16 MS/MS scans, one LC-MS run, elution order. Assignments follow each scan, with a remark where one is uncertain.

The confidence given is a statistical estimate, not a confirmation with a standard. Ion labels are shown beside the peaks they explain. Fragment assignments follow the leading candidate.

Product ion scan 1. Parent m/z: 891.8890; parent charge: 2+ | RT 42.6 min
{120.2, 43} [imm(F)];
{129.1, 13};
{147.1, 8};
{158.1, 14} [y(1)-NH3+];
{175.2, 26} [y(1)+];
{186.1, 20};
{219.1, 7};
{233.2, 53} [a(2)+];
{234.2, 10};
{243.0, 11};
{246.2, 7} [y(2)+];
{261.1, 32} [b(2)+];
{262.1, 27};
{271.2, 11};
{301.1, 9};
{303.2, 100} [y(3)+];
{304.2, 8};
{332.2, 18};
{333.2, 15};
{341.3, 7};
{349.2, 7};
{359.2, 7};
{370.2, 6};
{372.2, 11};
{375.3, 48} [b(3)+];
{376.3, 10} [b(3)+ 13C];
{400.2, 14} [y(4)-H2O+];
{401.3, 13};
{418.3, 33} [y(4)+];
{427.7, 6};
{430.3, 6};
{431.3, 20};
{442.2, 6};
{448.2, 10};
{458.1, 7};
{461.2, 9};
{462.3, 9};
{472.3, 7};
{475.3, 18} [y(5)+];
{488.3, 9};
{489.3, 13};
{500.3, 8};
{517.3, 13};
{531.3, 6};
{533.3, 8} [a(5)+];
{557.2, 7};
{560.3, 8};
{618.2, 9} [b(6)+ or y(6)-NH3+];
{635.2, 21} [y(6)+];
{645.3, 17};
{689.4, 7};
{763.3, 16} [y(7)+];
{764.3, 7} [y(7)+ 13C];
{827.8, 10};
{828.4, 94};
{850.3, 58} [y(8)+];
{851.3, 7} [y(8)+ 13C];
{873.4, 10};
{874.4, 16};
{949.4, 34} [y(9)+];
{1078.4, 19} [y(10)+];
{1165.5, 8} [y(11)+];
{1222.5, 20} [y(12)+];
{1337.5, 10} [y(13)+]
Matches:
* IFNADGSEVSQC[Carbamidomethyl]GN[Deamidated]GAR, fairly confident, 95%
Intensity explained: 55%
Observed mass: 1781.763 Da
Residues whose order the peaks leave open: I1-F2

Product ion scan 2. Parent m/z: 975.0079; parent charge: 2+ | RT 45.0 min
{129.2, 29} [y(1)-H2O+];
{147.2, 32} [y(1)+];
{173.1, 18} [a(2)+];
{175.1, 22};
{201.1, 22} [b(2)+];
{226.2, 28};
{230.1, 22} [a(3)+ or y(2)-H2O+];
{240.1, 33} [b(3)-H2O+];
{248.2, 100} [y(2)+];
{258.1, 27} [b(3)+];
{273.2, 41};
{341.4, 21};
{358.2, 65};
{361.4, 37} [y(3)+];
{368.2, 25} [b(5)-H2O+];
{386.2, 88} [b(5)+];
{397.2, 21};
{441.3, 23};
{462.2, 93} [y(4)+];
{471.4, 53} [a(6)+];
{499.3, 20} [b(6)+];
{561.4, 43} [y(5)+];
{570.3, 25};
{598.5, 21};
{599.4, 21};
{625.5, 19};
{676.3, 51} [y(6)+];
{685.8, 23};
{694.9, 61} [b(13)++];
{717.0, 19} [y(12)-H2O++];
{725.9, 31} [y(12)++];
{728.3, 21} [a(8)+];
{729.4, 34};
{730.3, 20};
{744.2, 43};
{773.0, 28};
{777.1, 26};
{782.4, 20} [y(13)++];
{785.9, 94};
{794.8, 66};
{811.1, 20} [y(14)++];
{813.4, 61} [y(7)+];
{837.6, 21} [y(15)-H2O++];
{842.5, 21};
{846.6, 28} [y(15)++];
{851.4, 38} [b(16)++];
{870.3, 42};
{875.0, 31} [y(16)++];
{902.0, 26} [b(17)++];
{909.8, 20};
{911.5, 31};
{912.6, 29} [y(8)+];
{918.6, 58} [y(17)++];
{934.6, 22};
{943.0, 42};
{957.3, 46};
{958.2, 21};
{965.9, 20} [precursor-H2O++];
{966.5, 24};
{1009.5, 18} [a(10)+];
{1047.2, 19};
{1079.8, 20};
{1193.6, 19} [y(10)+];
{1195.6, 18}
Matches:
* ISGAGIQESH[Carbamidomethyl]VHDVTITK, leaning, 65%
* ISGAGIQESHVH[Carbamidomethyl]DVTITK, doubtful, 5%
* another sequence or form, doubtful, 30%
Observed mass: 1948.001 Da

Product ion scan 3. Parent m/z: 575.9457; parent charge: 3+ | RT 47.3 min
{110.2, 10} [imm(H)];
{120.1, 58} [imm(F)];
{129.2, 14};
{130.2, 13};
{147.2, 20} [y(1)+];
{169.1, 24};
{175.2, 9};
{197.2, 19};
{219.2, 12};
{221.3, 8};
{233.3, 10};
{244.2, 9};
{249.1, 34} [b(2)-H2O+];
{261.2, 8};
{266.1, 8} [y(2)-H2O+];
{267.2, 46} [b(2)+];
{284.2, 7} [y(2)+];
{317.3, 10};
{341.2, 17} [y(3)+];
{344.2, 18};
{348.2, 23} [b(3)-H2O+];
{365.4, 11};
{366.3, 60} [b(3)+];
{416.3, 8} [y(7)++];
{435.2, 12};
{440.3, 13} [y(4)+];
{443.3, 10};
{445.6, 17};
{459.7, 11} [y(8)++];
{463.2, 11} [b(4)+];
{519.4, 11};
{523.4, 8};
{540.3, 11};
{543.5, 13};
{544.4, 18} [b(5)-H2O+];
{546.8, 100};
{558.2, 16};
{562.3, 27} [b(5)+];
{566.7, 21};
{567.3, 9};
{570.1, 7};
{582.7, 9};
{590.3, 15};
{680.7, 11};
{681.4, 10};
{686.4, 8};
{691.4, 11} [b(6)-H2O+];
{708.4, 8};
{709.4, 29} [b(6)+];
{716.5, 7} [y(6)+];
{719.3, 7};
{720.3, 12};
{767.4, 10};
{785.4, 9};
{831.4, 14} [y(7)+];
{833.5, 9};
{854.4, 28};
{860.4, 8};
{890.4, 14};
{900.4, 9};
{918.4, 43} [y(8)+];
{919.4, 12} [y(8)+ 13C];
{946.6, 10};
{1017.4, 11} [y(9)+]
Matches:
* Q[Deamidated]HVPVFVSDEM[Oxidation]VGHK, confident, 99%
Intensity explained: 46%
Observed mass: 1724.815 Da
Residues whose order the peaks leave open: Q1-H2, E10-M11

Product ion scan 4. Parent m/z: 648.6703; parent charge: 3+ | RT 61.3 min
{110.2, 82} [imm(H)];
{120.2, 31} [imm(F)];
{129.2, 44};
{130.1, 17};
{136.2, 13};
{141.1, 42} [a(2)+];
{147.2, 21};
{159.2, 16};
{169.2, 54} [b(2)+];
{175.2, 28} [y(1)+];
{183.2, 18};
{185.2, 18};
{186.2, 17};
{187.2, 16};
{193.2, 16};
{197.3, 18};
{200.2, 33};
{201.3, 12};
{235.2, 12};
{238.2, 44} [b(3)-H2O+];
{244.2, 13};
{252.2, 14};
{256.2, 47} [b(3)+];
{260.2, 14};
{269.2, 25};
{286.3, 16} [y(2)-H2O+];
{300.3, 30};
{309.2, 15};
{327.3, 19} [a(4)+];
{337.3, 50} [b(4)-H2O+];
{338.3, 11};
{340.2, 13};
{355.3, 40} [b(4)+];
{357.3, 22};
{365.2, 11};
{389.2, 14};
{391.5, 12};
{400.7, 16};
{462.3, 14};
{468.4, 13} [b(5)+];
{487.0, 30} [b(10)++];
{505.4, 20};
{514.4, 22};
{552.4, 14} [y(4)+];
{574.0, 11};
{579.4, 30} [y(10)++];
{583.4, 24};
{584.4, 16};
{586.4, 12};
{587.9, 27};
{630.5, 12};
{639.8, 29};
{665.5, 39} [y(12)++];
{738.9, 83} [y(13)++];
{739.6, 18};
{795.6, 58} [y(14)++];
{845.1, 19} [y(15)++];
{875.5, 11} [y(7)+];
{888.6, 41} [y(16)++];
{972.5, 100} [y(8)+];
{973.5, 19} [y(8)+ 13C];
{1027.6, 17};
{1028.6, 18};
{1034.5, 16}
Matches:
* [Delta:H(2)C(2)]-AASVIFGDGKPHSVTFER, fairly confident, 90%
Intensity explained: 55%
Organism: Salmonella phage
Observed mass: 1942.989 Da
Residues whose order the peaks leave open: A1-A2, G7-D8, G9-K10, H12-V14, T15-E17

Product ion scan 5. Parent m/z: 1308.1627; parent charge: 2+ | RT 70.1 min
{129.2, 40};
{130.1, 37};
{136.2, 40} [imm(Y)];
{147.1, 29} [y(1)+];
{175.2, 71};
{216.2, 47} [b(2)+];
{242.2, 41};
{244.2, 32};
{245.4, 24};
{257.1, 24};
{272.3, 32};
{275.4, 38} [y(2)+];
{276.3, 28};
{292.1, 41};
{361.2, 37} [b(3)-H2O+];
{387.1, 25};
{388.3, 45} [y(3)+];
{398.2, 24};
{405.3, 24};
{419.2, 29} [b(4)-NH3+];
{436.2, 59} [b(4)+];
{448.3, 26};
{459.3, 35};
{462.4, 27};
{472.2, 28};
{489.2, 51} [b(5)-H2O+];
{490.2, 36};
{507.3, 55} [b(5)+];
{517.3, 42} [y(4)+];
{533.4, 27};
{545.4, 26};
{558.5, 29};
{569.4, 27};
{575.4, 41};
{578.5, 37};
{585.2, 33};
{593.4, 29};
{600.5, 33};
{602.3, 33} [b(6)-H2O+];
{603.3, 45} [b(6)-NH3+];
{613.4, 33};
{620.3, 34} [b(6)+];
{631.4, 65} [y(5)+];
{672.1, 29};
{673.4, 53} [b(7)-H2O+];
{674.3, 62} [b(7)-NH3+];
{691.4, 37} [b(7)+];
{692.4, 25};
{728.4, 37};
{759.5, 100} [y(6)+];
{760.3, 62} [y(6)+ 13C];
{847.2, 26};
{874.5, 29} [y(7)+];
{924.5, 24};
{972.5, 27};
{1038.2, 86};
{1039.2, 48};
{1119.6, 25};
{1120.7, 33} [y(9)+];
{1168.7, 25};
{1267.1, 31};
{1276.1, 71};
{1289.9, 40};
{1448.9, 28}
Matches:
* NTYGALASM[Oxidation]ELAQQFVDKNELKK isolated at M+1, confident, 98%
Intensity explained: 42%
Observed mass: 2614.311 Da (M+1 peak)
Residues whose order the peaks leave open: N1-T2, Y3-G4, S8-Q14, F15-V16

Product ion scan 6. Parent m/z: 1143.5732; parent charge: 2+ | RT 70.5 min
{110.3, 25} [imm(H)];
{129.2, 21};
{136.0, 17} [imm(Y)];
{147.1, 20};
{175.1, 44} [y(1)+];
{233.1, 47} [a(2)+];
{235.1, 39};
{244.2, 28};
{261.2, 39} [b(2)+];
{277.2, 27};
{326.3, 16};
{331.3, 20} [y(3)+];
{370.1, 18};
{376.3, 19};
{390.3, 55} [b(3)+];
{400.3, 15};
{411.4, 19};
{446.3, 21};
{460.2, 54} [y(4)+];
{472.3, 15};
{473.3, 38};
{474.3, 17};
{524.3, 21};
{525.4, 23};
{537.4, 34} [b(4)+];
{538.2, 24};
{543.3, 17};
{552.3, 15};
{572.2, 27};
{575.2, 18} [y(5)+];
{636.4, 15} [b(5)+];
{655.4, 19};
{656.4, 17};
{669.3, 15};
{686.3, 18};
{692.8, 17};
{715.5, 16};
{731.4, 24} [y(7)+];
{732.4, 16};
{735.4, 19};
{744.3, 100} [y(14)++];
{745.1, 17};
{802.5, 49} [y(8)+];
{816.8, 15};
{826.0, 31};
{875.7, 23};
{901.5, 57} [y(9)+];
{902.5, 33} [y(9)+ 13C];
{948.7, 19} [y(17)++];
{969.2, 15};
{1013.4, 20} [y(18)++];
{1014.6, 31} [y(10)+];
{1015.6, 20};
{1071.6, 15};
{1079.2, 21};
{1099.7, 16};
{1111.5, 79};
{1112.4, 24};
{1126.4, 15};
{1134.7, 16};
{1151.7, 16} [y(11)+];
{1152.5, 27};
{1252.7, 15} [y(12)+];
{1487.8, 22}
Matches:
* M[Oxidation]IEFVYPHTHLVAGVDEVGR isolated at M+1, confident, 99%
Intensity explained: 44%
Observed mass: 2285.132 Da (M+1 peak)
Residues whose order the peaks leave open: M1-I2, P7-H8, G14-V15, V18-G19

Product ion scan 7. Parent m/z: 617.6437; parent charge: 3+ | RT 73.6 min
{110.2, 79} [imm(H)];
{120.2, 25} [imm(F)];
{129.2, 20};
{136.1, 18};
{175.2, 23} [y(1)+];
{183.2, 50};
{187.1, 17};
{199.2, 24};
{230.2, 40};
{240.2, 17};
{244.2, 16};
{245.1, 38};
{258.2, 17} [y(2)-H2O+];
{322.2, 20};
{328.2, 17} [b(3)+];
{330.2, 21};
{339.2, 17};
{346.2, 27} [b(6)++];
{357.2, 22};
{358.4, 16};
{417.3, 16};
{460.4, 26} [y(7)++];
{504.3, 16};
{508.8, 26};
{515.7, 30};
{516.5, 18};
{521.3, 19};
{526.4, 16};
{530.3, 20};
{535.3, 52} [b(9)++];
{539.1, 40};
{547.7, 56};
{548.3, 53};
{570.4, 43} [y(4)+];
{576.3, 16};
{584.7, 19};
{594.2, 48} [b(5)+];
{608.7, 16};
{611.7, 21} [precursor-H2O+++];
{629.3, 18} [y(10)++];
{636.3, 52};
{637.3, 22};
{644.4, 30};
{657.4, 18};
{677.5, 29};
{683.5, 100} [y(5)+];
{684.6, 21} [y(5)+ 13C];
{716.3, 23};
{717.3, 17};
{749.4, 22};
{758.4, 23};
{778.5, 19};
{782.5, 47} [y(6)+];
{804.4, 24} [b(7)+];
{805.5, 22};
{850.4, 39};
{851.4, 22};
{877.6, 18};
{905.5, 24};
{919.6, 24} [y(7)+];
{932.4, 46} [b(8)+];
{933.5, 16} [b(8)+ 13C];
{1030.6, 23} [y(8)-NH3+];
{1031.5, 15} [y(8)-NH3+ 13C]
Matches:
* [Delta:H(2)C(2)]-EGDHEPLQHVIFFTR, leaning, 70%
* another sequence or form, doubtful, 30%
Observed mass: 1849.909 Da

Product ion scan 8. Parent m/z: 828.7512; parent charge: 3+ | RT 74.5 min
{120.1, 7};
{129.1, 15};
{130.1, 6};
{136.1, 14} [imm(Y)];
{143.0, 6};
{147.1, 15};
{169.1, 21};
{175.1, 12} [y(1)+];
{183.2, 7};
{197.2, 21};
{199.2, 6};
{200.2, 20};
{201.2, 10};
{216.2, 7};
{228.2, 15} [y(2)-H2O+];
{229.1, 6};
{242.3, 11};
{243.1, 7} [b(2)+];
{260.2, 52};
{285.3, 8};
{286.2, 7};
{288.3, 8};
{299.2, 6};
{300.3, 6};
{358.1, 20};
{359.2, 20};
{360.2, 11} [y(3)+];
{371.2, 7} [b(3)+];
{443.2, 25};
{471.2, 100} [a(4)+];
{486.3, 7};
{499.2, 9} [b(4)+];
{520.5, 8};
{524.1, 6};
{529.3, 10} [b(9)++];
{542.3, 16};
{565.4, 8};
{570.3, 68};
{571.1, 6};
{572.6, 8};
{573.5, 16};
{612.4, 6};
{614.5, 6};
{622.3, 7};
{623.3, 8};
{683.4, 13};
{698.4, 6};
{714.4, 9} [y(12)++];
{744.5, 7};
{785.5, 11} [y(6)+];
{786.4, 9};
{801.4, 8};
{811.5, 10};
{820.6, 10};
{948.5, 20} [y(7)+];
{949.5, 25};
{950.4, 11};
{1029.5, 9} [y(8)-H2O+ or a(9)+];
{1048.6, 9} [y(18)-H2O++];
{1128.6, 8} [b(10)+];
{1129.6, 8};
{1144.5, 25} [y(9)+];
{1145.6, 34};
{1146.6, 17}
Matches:
* [Acetyl]-AEQQLDKDSAIVPVYYYVNAR, fairly confident, 90%
Intensity explained: 30%
Observed mass: 2483.232 Da
Residues whose order the peaks leave open: A1-E2, L5-S9, I11-V12, P13-V14, Y16-V18, N19-A20

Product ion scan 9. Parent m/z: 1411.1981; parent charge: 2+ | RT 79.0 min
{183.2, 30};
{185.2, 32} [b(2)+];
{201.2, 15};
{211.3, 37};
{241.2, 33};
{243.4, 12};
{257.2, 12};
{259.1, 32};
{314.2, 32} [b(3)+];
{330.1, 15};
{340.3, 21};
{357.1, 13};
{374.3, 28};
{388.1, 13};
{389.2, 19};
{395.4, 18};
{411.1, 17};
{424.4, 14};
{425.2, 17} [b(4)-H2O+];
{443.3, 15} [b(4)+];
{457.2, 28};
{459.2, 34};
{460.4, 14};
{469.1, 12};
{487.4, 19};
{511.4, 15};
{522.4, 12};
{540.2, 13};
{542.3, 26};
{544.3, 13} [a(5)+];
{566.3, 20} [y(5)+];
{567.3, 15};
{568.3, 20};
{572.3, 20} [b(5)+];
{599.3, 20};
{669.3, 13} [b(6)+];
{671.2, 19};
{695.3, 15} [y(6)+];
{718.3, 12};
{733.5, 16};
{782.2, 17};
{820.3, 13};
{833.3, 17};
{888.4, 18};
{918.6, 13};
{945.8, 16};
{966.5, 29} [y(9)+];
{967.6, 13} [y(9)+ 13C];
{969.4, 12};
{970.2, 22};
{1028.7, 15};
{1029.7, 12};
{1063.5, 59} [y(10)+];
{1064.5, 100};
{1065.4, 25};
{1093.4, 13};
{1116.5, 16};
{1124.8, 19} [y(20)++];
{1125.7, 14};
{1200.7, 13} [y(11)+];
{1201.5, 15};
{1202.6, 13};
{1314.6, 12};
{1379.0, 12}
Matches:
* IAEEEPIYTEAM[Oxidation]IIHPTGLEGNTFK isolated at M+2, confident, 98%
Intensity explained: 24%
Organism: Salmonella phage
Observed mass: 2820.382 Da (M+2 peak)
Residues whose order the peaks leave open: I1-A2, I7-I14, T17-L19, G21-K25

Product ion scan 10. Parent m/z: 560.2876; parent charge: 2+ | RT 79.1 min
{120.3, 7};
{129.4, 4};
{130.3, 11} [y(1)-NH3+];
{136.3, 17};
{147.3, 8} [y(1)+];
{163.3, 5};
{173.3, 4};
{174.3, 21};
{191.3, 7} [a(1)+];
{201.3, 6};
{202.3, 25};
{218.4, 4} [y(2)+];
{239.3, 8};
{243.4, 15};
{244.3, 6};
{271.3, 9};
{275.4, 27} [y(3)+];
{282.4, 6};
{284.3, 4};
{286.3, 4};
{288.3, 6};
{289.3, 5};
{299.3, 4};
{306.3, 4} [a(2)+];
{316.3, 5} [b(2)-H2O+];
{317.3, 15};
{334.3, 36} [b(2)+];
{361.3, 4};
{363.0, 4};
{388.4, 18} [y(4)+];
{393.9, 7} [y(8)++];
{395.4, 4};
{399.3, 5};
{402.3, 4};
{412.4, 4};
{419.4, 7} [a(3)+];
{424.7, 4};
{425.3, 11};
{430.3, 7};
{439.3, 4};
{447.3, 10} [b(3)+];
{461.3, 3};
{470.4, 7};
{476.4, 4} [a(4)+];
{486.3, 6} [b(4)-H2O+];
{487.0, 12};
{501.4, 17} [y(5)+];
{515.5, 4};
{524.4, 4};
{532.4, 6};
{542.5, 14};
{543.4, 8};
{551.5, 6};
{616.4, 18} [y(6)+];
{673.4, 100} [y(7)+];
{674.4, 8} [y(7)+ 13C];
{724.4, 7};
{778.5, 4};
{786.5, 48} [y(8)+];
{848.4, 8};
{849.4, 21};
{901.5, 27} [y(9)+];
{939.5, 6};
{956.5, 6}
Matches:
* W[Dioxidation]DLGDILGAK, fairly confident, 90%
Intensity explained: 52%
Observed mass: 1118.561 Da
Residues whose order the peaks leave open: none

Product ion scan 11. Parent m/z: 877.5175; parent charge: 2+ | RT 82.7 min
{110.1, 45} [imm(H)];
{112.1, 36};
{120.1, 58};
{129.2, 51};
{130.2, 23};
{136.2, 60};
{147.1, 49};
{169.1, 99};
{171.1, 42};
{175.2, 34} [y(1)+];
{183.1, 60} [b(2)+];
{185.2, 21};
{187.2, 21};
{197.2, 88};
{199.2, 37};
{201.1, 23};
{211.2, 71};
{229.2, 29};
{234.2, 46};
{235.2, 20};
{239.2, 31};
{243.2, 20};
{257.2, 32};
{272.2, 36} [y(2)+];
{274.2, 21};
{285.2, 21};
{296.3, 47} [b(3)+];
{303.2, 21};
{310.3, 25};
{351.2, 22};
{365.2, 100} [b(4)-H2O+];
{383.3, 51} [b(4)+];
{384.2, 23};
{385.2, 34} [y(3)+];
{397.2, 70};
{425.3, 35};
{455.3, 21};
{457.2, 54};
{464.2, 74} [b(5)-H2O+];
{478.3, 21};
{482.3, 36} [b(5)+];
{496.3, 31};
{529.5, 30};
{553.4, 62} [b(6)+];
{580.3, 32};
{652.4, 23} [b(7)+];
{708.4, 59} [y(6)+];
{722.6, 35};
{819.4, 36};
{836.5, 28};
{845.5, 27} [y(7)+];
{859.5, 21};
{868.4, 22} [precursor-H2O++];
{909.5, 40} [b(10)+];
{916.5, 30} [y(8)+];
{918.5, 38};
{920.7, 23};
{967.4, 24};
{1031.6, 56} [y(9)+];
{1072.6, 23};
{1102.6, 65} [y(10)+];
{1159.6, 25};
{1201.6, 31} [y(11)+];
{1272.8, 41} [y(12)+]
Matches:
* [Delta:H(2)C(2)]-VGLSVAVADAHPLLIPR, fairly confident, 90%
Intensity explained: 39%
Observed mass: 1753.020 Da
Residues whose order the peaks leave open: V1-G2, P12-L14

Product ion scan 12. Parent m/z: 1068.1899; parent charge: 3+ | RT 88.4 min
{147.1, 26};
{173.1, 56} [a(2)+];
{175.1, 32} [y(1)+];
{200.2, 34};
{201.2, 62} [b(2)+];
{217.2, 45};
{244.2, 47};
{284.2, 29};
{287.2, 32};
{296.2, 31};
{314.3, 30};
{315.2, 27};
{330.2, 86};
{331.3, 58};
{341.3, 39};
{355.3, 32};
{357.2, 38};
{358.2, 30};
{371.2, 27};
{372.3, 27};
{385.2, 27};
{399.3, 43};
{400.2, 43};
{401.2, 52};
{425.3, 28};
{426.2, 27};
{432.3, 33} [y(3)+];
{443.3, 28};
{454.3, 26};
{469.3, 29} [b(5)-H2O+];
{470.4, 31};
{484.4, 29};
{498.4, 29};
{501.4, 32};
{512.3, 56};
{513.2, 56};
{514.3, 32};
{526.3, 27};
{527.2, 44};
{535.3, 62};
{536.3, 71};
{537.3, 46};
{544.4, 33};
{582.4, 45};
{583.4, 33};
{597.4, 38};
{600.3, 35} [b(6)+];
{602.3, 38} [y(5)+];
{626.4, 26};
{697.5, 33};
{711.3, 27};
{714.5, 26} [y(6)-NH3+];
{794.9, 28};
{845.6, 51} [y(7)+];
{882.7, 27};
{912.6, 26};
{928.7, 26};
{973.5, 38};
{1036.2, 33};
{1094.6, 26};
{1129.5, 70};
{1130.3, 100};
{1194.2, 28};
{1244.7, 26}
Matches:
* SLSAQLINEAQNELELSQGSEDNEGIKER isolated at M+1, fairly confident, 90%
Intensity explained: 15%
Observed mass: 3201.548 Da (M+1 peak)
Residues whose order the peaks leave open: S1-L2, S3-L6, I7-D22, N23-E24, G25-I26, K27-E28

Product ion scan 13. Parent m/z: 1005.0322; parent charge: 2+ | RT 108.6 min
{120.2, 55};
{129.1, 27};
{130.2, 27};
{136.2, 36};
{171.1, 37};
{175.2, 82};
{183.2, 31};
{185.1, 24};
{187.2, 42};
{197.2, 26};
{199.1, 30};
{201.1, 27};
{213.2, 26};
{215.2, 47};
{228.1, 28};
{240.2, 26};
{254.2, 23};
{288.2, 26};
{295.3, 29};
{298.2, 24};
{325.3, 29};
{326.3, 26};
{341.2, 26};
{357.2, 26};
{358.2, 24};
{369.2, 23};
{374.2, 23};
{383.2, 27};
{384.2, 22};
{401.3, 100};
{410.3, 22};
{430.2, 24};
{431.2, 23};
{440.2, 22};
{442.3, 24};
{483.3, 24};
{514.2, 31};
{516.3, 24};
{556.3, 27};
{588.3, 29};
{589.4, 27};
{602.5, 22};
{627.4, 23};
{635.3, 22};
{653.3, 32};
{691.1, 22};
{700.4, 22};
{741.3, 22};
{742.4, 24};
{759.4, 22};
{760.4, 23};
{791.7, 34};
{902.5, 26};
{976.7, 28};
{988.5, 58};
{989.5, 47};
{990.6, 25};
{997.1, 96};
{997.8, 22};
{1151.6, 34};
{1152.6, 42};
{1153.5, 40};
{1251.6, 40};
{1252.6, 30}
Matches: not identified
Observed mass: 2008.050 Da

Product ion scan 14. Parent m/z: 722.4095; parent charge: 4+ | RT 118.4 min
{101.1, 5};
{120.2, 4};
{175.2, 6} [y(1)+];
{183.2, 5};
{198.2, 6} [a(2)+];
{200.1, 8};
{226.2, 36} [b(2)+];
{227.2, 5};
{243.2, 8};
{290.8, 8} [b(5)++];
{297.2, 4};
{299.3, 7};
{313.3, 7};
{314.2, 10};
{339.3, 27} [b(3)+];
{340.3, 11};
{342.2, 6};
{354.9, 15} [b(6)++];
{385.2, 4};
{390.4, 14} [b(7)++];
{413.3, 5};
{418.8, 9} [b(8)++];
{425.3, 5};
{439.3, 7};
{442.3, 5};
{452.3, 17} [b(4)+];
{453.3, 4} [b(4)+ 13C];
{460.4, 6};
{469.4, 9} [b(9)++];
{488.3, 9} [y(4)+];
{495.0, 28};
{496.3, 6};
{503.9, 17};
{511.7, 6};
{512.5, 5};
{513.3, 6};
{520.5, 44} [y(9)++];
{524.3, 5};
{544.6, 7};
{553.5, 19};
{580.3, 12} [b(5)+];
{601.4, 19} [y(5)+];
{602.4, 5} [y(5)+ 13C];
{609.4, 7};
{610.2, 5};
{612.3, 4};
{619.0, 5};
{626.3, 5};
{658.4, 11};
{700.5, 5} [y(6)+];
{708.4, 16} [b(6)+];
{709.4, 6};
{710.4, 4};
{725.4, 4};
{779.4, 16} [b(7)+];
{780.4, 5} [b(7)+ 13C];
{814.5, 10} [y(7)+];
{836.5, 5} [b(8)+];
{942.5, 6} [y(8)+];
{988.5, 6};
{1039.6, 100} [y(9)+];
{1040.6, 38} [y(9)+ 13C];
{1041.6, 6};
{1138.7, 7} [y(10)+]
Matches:
* [Delta:H(2)C(2)]-AQILQQAGTSVLAQANQVPQNVLSLLR, fairly confident, 90%
Intensity explained: 62%
Observed mass: 2885.609 Da
Residues whose order the peaks leave open: A1-Q2, S10-Q17, S24-L26

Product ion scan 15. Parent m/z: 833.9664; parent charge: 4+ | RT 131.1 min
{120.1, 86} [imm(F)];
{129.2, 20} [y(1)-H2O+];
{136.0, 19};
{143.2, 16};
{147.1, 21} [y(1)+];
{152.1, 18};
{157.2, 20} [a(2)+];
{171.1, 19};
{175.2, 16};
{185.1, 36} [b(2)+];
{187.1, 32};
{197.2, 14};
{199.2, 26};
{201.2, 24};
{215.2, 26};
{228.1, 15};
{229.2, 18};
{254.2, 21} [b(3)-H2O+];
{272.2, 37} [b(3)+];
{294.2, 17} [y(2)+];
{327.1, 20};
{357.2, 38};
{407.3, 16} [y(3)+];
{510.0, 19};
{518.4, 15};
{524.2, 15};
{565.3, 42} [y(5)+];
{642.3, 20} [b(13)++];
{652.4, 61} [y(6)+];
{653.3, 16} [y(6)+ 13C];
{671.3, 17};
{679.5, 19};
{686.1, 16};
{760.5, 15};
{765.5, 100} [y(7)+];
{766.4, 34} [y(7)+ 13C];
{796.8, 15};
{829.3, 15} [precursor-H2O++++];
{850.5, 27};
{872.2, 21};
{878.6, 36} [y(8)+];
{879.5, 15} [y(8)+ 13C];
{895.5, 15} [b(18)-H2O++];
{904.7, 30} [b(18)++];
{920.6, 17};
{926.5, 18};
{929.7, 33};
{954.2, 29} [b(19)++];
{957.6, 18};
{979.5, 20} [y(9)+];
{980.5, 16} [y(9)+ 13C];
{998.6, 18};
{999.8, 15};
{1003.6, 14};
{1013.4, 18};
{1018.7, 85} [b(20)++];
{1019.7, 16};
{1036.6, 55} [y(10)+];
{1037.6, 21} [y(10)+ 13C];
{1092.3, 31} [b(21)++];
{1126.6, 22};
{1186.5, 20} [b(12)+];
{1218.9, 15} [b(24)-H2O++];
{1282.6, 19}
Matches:
* LASADGIDKVTDPTKPVVVEFLGTIISGTLFK isolated at M+1, confident, 99%
Intensity explained: 58%
Organism: Salmonella phage
Observed mass: 3331.836 Da (M+1 peak)
Residues whose order the peaks leave open: L1-A2, A4-D12, T14-V18, G28-T29

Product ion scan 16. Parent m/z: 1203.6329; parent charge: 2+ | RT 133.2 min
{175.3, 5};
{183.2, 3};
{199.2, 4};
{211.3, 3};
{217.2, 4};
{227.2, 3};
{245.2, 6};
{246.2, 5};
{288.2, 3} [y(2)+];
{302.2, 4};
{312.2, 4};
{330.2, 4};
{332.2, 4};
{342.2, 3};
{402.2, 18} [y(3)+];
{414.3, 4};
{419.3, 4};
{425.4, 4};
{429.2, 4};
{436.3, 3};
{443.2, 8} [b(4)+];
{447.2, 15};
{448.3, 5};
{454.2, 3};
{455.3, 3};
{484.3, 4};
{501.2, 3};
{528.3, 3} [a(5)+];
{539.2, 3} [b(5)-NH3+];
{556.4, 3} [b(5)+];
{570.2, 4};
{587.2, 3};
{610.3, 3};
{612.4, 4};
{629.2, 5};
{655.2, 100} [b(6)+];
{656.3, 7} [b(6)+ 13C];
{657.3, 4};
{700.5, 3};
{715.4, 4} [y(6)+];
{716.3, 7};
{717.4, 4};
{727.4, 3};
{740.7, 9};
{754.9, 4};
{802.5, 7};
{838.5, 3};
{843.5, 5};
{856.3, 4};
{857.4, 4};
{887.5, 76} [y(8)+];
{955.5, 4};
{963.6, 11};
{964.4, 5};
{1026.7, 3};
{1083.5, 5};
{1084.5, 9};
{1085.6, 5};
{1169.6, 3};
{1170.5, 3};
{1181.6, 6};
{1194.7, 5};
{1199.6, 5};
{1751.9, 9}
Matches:
* RQTGLVTQ[Deamidated]DVALFSGDIAENIR isolated at M+2, doubtful, 25%
* RQTGLVTQDVALFSGDIAENIR isolated at M+3, doubtful, 25%
* LMPHIHELTRVM[Oxidation]ESIREAAR isolated at M+1, doubtful, 15%
* RQTGLVTQDVALFSGDIAEN[Deamidated]IR isolated at M+2, doubtful, 5%
* another sequence or form, doubtful, 30%
Observed mass: 2405.251 Da (M+2 peak)

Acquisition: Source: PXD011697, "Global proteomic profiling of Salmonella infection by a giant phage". The specimen is from Salmonella phage SPN3US. The sample: material: cells; medium: M9CA medium with glucose. For digestion, trypsin was used. Tandem mass spectra were obtained on Orbitrap Fusion Lumos. The fragment scans are low resolution (about ±0.5 m/z).